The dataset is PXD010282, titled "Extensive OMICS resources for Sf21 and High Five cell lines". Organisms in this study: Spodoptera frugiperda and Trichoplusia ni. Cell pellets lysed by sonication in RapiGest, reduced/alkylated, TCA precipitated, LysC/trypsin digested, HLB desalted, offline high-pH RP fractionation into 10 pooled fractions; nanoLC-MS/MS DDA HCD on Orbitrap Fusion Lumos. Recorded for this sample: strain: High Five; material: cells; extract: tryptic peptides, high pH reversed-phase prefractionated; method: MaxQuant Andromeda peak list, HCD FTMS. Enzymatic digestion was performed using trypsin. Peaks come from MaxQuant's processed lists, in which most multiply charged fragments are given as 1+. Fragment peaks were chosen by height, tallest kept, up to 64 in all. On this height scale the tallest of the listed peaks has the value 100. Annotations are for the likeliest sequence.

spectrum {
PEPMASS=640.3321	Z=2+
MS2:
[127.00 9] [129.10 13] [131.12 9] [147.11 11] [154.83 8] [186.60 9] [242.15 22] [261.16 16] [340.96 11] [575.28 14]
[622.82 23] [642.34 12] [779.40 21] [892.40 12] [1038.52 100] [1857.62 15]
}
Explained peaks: 147.11 -> y1+ | 261.16 -> y2+ | 642.34 -> y5+ | 779.40 -> y6+ | 1038.52 -> y9+ | 242.15 -> b2+ | 129.10 -> y1-H2O+ | 575.28 -> y10-NH3++
Candidates:
1. LQTSAHHMINK: 0.99
Chemical formula: C54H90N18O16S; Mass error: -0.5 ppm; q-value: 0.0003; Observed mass: 1278.650 Da; Order taken from the database: L1-Q2, T3-A5, H7-I9